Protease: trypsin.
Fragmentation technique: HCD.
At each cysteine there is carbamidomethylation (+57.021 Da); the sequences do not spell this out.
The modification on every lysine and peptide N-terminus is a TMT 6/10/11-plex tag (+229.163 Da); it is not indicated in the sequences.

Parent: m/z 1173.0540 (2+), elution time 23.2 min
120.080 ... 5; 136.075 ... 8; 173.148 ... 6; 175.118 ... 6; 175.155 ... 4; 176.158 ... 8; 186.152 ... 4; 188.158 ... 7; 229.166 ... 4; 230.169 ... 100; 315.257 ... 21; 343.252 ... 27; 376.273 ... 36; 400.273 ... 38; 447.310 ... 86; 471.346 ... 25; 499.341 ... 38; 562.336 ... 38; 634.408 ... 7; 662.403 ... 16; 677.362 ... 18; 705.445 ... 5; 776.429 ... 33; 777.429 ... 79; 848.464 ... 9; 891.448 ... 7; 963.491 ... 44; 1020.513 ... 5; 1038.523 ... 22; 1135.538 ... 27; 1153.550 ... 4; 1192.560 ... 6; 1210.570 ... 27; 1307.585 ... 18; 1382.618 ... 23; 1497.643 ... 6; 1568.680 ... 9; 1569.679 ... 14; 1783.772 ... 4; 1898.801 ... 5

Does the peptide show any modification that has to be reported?
Negative.

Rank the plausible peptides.
LGVYDADGDGDFDVDDAK
Match confidence: confident

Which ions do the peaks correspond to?
376.273 [y1] | 447.310 [y2] | 562.336 [y3] | 677.362 [y4] | 776.429 [y5] | 891.448 [y6] | 1038.523 [y7] | 1153.550 [y8] | 1210.570 [y9] | 1382.618 [y11] | 1497.643 [y12] | 1568.680 [y13] | 343.252 [b1] | 400.273 [b2] | 499.341 [b3] | 662.403 [b4] | 777.429 [b5] | 848.464 [b6] | 963.491 [b7] | 1020.513 [b8] | 1135.538 [b9] | 1192.560 [b10] | 1307.585 [b11] | 1569.679 [b13] | 1783.772 [b15] | 1898.801 [b16] | 315.257 [a1] | 471.346 [a3] | 634.408 [a4] | 120.080 [immonium F] | 136.075 [immonium Y] | 230.169 [cleaved tag]